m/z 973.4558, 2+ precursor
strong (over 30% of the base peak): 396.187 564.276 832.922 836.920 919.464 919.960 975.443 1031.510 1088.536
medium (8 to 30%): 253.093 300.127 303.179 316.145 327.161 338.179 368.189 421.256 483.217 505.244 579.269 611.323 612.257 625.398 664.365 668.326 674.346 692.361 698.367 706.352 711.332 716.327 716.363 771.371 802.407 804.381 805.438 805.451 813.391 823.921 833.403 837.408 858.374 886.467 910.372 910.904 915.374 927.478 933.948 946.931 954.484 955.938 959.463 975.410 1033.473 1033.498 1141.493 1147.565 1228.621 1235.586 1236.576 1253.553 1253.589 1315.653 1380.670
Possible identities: {"(pyro)-QANVSEVM(ox)GPVEAAPEYR": "99%"}
PTMs: cyclisation to pyroglutamate on the N-terminus and oxidation on M8
Calculated mass: 1944.8887 Da
Precursor error: +4.3 ppm
Intensity explained: 31%
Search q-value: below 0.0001
Protein's organism: Mus musculus
Neutral mass: 1944.897 Da
Order taken from the database: Q1-V4, P10-E12, P15-E16, Y17-R18
Interpreted peaks:
338.179	y2+
368.189	a4+
396.187	b4+
483.217	b5+
564.276	y4+
612.257	b6+
706.352	y6+
711.332	b7+
858.374	b8+
915.374	b9+
1031.510	y9+
1088.536	y10+
1235.586	y11+

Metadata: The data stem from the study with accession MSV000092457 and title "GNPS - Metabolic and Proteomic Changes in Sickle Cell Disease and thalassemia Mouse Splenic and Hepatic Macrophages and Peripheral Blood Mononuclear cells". Source organism: Mus musculus. The sample: material: spleen macrophages; health: beta-thalassemia; genotype: Hbbth3/+ (heterozygous beta1/beta2 globin deletion). The proteins were cleaved with trypsin. Measurements were performed with timsTOF Pro 2 as the instrument.